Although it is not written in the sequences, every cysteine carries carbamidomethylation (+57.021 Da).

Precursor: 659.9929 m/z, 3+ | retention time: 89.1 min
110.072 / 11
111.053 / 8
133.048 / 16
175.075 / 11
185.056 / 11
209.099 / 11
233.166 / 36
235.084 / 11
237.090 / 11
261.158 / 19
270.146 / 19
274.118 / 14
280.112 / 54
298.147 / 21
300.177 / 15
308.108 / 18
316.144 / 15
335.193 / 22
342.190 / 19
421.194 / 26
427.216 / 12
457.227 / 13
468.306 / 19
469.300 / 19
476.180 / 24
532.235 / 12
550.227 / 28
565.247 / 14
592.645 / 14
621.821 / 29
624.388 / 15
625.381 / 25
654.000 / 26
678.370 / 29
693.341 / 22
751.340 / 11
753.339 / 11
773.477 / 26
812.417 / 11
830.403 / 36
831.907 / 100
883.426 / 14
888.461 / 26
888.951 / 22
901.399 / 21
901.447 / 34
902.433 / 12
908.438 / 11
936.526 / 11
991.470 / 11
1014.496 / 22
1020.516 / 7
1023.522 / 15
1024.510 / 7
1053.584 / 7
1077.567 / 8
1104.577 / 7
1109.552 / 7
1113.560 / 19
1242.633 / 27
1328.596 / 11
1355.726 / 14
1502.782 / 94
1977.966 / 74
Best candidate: DSLCFIEVIAHKDDTSK
Certainty: high
Modifications: only the fixed ones | Error: +2.8 ppm | Matched intensity: 59% | Bond coverage: 10 of 16 | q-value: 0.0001 | Measured neutral mass: 1976.957 Da
Peaks accounted for: 335.193 is y3; 565.247 is y5; 693.341 is y6; 830.403 is y7; 901.447 is y8; 1242.633 is y11; 621.821 is y11++; 1355.726 is y12; 678.370 is y12++; 1502.782 is y13; 831.907 is y14++; 888.461 is y15++; 316.144 is b3; 476.180 is b4; 274.118 is y5-H2O++; 883.426 is y8-H2O; 185.056 is b2-H2O; 654.000 is p-H2O+++; 1977.966 is p; 233.166 is internal-FI-CO; 261.158 is internal-FI; 280.112 is internal-CF-CO; 308.108 is internal-CF; 421.194 is internal-LCF; 110.072 is H immonium

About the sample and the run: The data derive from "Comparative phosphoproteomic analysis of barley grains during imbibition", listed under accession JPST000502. Conditions of this sample: organism: Hordeum vulgare; strain: Golden Promise; material: embryo; extract: phosphopeptide enrichment (HAMMOC, titania). Cleavage enzyme: trypsin. MS/MS acquired on TripleTOF 5600.